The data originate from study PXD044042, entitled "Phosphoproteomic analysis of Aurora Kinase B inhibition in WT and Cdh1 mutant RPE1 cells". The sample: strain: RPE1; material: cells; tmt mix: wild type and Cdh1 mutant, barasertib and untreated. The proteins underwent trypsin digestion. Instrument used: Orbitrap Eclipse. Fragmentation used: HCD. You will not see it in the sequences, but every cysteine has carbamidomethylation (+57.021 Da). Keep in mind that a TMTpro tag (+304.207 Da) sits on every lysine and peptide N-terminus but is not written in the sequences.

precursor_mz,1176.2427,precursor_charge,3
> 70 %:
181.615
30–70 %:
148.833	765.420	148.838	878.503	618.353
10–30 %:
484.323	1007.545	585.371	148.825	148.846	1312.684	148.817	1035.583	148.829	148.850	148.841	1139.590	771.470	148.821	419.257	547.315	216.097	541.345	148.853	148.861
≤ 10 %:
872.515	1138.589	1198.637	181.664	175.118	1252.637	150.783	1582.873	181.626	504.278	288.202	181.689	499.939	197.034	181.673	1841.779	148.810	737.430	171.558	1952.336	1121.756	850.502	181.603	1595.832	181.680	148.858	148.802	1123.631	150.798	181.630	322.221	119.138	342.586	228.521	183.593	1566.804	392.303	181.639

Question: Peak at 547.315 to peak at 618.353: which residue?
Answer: Between the peaks lies a gap of 71.038, matching alanine (A), for which the residue mass is 71.037.

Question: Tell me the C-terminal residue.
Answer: R, that is, arginine.

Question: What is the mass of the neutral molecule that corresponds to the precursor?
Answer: Taking the proton mass 1.00728 off the m/z and then multiplying by 3 gives 3525.706 Da.

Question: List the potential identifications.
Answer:
* NQAFIEMNTEEAANTM[Oxidation]VNYYTSVTPVLR	very strong

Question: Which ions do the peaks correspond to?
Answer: 175.118 (y1+), 288.202 (y2+), 484.323 (y4+), 585.371 (y5+), 771.470 (y7+), 872.515 (y8+), 1035.583 (y9+), 1198.637 (y10+), 1312.684 (y11+), 419.257 (b1+), 547.315 (b2+), 618.353 (b3+), 765.420 (b4+), 878.503 (b5+), 1007.545 (b6+), 1138.589 (b7+), 1252.637 (b8+), 1595.832 (y14-CH4SO+), 1139.590 (b7+ isotope)

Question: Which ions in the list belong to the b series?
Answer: b1, b2, b3, b4, b5, b6, b7 and b8.